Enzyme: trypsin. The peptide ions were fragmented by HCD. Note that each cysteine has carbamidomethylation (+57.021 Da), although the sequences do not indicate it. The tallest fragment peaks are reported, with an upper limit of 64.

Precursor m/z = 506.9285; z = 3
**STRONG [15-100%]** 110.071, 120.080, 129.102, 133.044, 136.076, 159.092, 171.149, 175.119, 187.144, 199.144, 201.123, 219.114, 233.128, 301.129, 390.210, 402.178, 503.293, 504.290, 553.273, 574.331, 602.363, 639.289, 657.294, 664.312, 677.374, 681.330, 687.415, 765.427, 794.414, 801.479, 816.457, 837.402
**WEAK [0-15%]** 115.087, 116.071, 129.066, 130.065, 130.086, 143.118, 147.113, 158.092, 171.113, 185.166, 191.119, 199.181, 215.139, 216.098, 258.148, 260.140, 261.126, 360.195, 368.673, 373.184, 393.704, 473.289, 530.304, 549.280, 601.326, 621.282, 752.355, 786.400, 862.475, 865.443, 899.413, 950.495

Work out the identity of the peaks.
175.119 [y1] | 390.210 [y3] | 503.293 [y4] | 602.363 [y5] | 765.427 [y6] | 862.475 [y7] | 301.129 [b2] | 402.178 [b3] | 657.294 [b6] | 158.092 [y1-NH3] | 373.184 [y3-NH3] | 639.289 [b6-H2O] | 368.673 [b7-H2O++] | 899.413 [b8-H2O] | 201.123 [internal-LS] | 216.098 [internal-SQ] | 360.195 [internal-PYV] | 110.071 [imm(H)] | 136.076 [imm(Y)]

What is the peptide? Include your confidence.
YHTPSAPYVLSQR
Confidence in the match: firm, 99%
Could also be: none

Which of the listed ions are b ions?
b2, b3 and b6.

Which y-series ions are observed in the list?
y1, y3, y4, y5, y6 and y7.